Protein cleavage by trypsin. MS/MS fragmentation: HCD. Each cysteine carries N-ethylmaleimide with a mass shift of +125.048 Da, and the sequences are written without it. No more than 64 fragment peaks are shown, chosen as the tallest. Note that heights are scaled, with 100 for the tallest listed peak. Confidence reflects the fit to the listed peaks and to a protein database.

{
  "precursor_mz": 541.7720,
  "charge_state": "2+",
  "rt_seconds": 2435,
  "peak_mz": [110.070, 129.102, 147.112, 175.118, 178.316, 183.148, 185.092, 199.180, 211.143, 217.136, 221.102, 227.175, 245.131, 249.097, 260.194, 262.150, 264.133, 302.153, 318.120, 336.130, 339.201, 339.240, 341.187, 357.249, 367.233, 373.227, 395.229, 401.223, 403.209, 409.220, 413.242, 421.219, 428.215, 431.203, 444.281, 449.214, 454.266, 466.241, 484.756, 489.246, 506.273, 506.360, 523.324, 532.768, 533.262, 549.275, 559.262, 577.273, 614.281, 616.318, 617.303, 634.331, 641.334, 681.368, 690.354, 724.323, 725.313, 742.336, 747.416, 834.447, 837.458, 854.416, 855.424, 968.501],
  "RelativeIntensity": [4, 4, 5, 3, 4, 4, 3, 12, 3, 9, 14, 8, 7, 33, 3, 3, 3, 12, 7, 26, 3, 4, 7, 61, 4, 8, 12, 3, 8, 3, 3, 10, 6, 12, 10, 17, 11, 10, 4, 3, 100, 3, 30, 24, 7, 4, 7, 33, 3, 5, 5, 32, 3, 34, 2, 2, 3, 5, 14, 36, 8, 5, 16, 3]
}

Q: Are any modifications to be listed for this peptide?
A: The answer is yes: cyclisation to pyroglutamate on the N-terminus.

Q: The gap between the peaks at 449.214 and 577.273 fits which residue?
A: Observed 128.059, residue mass 128.059, matched to glutamine (Q).

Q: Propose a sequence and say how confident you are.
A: [Gln->pyro-Glu]-QHSLQPFSR, very high, 99%

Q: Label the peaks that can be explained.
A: {"y1": 175.12, "y2": 262.15, "y3": 409.22, "y4": 506.27, "y5": 634.33, "y6": 747.42, "y7": 834.45, "b2": 249.10, "b3": 336.13, "b4": 449.21, "b5": 577.27, "y4-NH3": 489.25, "y5-H2O": 616.32, "y5-NH3": 617.30, "b3-H2O": 318.12, "b4-H2O": 431.20, "b5-H2O": 559.26, "a2": 221.10, "a4": 421.22, "a5": 549.28, "precursor-H2O²⁺": 532.77, "precursor-NH3²⁺": 533.26, "int(PF-CO)": 217.14, "int(PF)": 245.13, "int(LQP)": 339.20, "int(HSLQ)": 466.24, "H immonium": 110.07}

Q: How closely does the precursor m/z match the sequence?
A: Error -1.0 ppm vs. calculated m/z 541.7725.

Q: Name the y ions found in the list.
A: y1, y2, y3, y4, y5, y6 and y7.